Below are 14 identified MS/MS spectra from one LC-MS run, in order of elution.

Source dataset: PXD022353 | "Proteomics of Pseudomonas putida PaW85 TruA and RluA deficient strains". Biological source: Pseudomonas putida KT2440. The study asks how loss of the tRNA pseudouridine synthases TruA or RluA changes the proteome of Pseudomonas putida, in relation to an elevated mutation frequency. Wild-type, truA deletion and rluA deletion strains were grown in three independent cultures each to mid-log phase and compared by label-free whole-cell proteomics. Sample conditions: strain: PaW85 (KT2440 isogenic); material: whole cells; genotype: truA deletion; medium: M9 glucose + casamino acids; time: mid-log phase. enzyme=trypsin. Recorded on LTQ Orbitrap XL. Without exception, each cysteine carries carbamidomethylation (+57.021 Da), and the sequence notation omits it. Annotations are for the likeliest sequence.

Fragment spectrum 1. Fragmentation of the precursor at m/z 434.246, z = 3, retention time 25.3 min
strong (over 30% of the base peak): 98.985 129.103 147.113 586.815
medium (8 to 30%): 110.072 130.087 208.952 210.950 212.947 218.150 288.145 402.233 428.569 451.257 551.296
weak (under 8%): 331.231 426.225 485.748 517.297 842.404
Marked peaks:
- 129.103: y1-H2O
- 130.087: y1-NH3
- 147.113: y1
- 218.150: y2
- 331.231: y3
- 428.569: p-NH3^3
- 451.257: y8^2
- 485.748: b9^2
- 517.297: y5
- 551.296: y10^2
- 586.815: y11^2
Top hit: KAAEKQQADIAK, 0.99
Modified residues: none
Formula: C55H97N17O19
Order taken from the database: A3-E4, K5-Q7, A8-D9

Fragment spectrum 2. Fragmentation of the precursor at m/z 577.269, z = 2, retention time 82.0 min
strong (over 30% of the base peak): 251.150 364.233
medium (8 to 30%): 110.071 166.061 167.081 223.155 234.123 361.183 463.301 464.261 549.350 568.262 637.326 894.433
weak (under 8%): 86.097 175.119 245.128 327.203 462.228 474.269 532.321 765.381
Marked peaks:
- 86.097: immonium L/I
- 361.183: y3
- 474.269: y4
- 568.262: p-H2O^2
- 637.326: y5
- 765.381: y6
- 894.433: y7
Top hit: QMEQYIRGE, 0.99
Modified residues: none
Formula: C48H76N14O17S
Order taken from the database: Q1-M2, R7-E9

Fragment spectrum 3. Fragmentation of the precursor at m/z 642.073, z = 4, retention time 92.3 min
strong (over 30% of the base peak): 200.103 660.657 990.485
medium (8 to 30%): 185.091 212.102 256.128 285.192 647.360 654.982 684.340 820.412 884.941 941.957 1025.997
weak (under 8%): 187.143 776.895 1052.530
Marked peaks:
- 200.103: b3
- 212.102: internal-PN
- 647.360: y12^2
- 660.657: y19^3
- 684.340: y20^3
- 776.895: y15^2
- 820.412: y16^2
- 884.941: y17^2
- 941.957: y18^2
- 990.485: y19^2
- 1025.997: y20^2
- 1052.530: y10
Top hit: AGAITTAPNESSGDLKFDGNKVSGTK, 0.90
Modified residues: none
Formula: C108H177N31O41
Order taken from the database: A1-A3, I4-T6, S12-D14, L15-K16, F17-K26

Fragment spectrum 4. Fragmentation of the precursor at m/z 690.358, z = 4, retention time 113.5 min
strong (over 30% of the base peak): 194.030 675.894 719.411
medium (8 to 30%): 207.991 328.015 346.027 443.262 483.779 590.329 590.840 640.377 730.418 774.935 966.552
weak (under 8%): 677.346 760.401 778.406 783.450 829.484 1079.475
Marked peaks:
- 443.262: b4
- 483.779: y8^2
- 590.329: b5
- 590.840: y10^2
- 640.377: y11^2
- 675.894: y12^2
- 719.411: y13^2
- 730.418: y6
- 760.401: b7-H2O
- 774.935: y14-NH3^2
- 778.406: b7
- 783.450: y14^2
- 829.484: y7
- 966.552: y8
Top hit: KSQVFSTADDNQSAVTIHVLQGERK, 0.90
Modified residues: none
Formula: C117H192N36O41
Order taken from the database: K1-V4, S6-T7, A8-N11, T16-I17, L20-K25

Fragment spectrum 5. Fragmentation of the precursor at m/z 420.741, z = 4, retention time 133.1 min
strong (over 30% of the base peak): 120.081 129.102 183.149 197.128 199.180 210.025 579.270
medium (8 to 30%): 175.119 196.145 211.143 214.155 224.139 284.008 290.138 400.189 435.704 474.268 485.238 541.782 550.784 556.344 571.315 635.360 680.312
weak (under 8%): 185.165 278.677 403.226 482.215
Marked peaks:
- 120.081: immonium F
- 175.119: y1
- 183.149: internal-LP-CO
- 211.143: internal-LP
- 214.155: a2
- 224.139: b2-H2O
- 290.138: y4^2
- 400.189: y6-H2O^2
- 435.704: y7-H2O^2
- 482.215: y3
- 485.238: y8-H2O^2
- 541.782: y9-H2O^2
- 550.784: y9^2
- 579.270: y4
- 680.312: y5
Top hit: QLPLKLVAHTPCFR, 0.90
Modified residues: only the fixed ones
Formula: C77H126N22O18S
Order taken from the database: Q1-K5, L6-H9, C12-F13

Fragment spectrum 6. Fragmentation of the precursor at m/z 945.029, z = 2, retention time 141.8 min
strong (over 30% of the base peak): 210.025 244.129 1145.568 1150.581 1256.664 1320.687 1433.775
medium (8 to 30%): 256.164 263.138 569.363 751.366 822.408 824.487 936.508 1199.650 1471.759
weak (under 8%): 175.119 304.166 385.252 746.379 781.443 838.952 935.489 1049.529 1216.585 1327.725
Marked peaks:
- 175.119: y1
- 244.129: internal-DK
- 569.363: b5
- 751.366: y7
- 781.443: y15^2
- 822.408: y8
- 838.952: y16^2
- 935.489: y9
- 936.508: p-NH3^2
- 1049.529: y10
- 1150.581: y11
- 1320.687: y13
- 1433.775: y14
Top hit: VIDKLGITNLAGSPTAYR, 0.99
Modified residues: none
Formula: C84H141N23O26
Order taken from the database: V1-I2, G6-I7, G12-Y17

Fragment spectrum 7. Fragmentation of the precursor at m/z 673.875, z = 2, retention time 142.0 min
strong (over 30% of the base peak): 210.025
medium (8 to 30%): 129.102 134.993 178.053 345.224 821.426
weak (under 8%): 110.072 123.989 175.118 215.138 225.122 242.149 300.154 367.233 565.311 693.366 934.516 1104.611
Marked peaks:
- 175.118: y1
- 215.138: a2
- 225.122: b2-H2O
- 300.154: b3
- 345.224: y3
- 565.311: y5
- 693.366: y6
- 821.426: y7
- 934.516: y8
- 1104.611: y10
Top hit: ELGLLQQGYVAR, 0.99
Modified residues: none
Formula: C60H99N17O18
Order taken from the database: E1-L2, G8-Y9, V10-A11

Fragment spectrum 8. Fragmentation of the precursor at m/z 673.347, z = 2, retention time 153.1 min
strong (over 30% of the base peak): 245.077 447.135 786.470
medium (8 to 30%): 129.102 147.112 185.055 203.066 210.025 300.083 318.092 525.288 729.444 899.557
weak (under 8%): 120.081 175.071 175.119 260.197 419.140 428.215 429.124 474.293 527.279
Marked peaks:
- 129.102: y1-H2O
- 147.112: y1
- 175.071: a2
- 185.055: b2-H2O
- 203.066: b2
- 245.077: internal-DE
- 260.197: y2
- 300.083: b3-H2O
- 318.092: b3
- 419.140: a4
- 429.124: b4-H2O
- 447.135: b4
- 474.293: y4
- 729.444: y7
- 786.470: y8
- 899.557: y9
Top hit: DSDEIGGVVDVIK, 0.99
Modified residues: none
Formula: C57H96N14O23
Order taken from the database: D1-S2, G7-V9, D10-V11

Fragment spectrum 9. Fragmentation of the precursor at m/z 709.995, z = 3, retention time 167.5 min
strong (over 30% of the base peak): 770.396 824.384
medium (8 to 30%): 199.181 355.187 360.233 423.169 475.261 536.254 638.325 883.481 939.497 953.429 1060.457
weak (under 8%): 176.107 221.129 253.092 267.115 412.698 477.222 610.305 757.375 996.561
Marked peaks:
- 355.187: y6^2
- 360.233: y3
- 412.698: y7^2
- 475.261: y4
- 477.222: y8^2
- 638.325: y5
- 824.384: y7
- 953.429: y8
Top hit: VIDHMFFDGLEDAYDKGR, 0.90
Modified residues: none
Formula: C95H138N24O30S
Order taken from the database: V1-L10, K16-R18

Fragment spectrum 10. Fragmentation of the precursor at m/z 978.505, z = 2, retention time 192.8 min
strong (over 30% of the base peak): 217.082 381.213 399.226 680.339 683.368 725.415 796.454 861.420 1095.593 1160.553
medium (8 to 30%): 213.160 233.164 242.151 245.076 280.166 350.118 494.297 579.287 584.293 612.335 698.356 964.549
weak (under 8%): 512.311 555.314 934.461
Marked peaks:
- 213.160: b2
- 217.082: internal-SE
- 242.151: internal-LQ
- 245.076: y2-H2O
- 350.118: y3
- 399.226: internal-PSIT
- 512.311: internal-PSITI
- 725.415: b7
- 796.454: b8
- 861.420: y8
- 964.549: b10
- 1095.593: b11
- 1160.553: y11
Top hit: IVLQEAAAPAMPSITISED, 0.90
Modified residues: none
Formula: C85H142N20O30S
Order taken from the database: I1-V2, L3-A7, P9-A10, P12-I16, S17-D19

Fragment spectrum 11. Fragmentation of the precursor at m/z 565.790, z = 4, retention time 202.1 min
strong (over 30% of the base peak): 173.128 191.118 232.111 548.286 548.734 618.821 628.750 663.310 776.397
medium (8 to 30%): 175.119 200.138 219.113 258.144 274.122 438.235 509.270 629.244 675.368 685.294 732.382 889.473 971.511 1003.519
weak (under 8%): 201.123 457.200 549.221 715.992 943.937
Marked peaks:
- 191.118: a2
- 219.113: b2
- 258.144: y2-NH3
- 438.235: y3
- 509.270: y4
- 618.821: y11^2
- 675.368: y12^2
- 732.382: y13^2
- 971.511: y8
Top hit: AFSLSGAYNIGAHTFTLAYQK, 0.90
Modified residues: none
Formula: C105H154N26O30
Order taken from the database: A1-F2, S3-Y8, G11-H13, T14-L17, Y19-K21

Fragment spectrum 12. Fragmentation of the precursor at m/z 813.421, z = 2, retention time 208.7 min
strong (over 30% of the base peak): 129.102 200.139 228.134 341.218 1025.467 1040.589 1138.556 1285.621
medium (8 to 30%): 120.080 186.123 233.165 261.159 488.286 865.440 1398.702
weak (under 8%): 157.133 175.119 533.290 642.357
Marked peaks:
- 120.080: immonium F
- 129.102: y1-H2O
- 200.139: a2
- 228.134: b2
- 233.165: internal-LF-CO
- 261.159: internal-LF
- 341.218: b3
- 488.286: b4
- 533.290: y5
- 865.440: y9
- 1025.467: y10
- 1138.556: y11
- 1285.621: y12
- 1398.702: y13
Top hit: NILFICGGAFSGLEK, 0.90
Modified residues: only the fixed ones
Formula: C74H116N18O21S
Order taken from the database: N1-I2, G7-F10, S11-K15

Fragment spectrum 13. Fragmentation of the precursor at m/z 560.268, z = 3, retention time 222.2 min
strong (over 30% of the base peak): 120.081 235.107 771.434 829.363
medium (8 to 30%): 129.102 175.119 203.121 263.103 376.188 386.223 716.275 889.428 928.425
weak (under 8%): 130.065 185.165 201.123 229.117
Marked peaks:
- 120.081: immonium F
- 175.119: y1
- 201.123: internal-DL-CO
- 229.117: internal-DL
- 235.107: a2
- 263.103: b2
- 376.188: internal-FDL
- 716.275: y5
- 829.363: y6
- 928.425: y7
Top hit: DFFDLIVIDECHR, 0.90
Modified residues: only the fixed ones
Formula: C75H111N19O23S
Order taken from the database: D1-F2, F3-I6, D9-H12

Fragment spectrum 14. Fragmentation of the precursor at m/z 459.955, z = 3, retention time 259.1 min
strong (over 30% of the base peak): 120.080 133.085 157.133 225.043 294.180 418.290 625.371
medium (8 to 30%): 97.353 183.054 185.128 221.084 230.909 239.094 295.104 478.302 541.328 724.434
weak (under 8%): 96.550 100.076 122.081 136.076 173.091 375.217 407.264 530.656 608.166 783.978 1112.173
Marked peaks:
- 120.080: immonium F
- 157.133: a2
- 173.091: internal-TA
- 185.128: b2
- 294.180: y2
- 407.264: y3
- 478.302: y4
- 541.328: b6
- 625.371: y5
- 724.434: y6
Top hit: ALTALALVFAIFK, 0.99
Modified residues: none
Formula: C69H112N14O15
Order taken from the database: A1-L2, T3-A6, F12-K13